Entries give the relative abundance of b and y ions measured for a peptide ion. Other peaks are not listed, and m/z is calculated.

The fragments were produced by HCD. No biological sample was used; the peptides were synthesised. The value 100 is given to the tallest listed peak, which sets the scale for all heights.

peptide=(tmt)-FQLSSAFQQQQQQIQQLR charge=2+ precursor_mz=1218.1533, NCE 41
175.1190; 30% = y1
288.2030; 7% = y2
377.2386; 85% = b1
416.2616; 10% = y3
505.2972; 100% = b2
544.3202; 11% = y4
618.3813; 30% = b3
657.4042; 7% = y5
705.4133; 23% = b4
785.4628; 6% = y6
792.4453; 22% = b5
863.4824; 21% = b6
913.5214; 5% = y7
1010.5508; 11% = b7
1041.5800; 4% = y8
1138.6094; 8% = b8
1169.6385; 4% = y9
1266.6680; 3% = b9
1297.6971; 4% = y10
1425.7557; 2% = y11
1572.8241; 2% = y12
1643.8612; 1% = y13

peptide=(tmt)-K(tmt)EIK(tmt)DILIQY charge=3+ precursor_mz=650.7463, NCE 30
182.0812; 10% = y1
294.2177; 2% = b1²⁺
310.1397; 14% = y2
358.7390; 5% = b2²⁺
415.2810; 2% = b3²⁺
423.2238; 3% = y3
593.9100; 3% = b4²⁺
651.4235; 100% = b5²⁺
707.9655; 14% = b6²⁺
764.5075; 34% = b7²⁺
821.0496; 26% = b8²⁺
885.0788; 6% = b9²⁺

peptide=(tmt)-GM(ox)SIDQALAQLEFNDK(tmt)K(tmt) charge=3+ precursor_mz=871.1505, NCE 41
287.1917; 44% = b1
367.2704; 100% = y2²⁺
376.2757; 92% = y1
424.7839; 4% = y3²⁺
434.2271; 23% = b2
481.8054; 12% = y4²⁺
521.2591; 29% = b3
555.3396; 31% = y5²⁺
619.8609; 12% = y6²⁺
634.3431; 37% = b4
676.4030; 21% = y7²⁺
733.5336; 96% = y2
740.4322; 12% = y8²⁺
749.3701; 48% = b5
775.9507; 13% = y9²⁺
832.4928; 6% = y10²⁺
848.5605; 23% = y3
868.0114; 2% = y11²⁺
877.4287; 37% = b6
932.0406; 6% = y12²⁺
948.4658; 50% = b7
962.6035; 31% = y4
989.5541; 4% = y13²⁺
1061.5498; 10% = b8
1109.6719; 35% = y5
1132.5870; 8% = b9
1238.7145; 35% = y6
1351.7986; 23% = y7
1479.8572; 10% = y8
1550.8943; 13% = y9
1663.9783; 4% = y10

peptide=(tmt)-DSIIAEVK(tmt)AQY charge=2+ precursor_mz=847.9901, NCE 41
182.0812; 1% = y1
310.1397; 2% = y2
345.1971; 59% = b1
432.2292; 100% = b2
545.3132; 98% = b3
657.9053; 27% = b8²⁺
658.3973; 69% = b4
693.4238; 9% = b9²⁺
729.4344; 54% = b5
738.4348; 23% = y4
757.4531; 5% = b10²⁺
837.5032; 16% = y5
858.4770; 74% = b6
957.5454; 21% = b7
966.5458; 7% = y6
1037.5829; 14% = y7
1150.6670; 7% = y8
1350.7831; 3% = y10

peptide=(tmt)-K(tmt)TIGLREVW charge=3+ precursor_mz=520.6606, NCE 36
205.0972; 68% = y1
294.2177; 35% = b1²⁺
304.1656; 18% = y2
344.7415; 44% = b2²⁺
401.2836; 44% = b3²⁺
429.7943; 74% = b4²⁺
486.3363; 76% = b5²⁺
487.2769; 12% = y8²⁺
564.3869; 9% = b6²⁺
589.3093; 9% = y4
628.9082; 12% = b7²⁺
678.4424; 12% = b8²⁺
759.4148; 100% = y6
872.4988; 47% = y7
971.6653; 9% = b5
973.5466; 76% = y8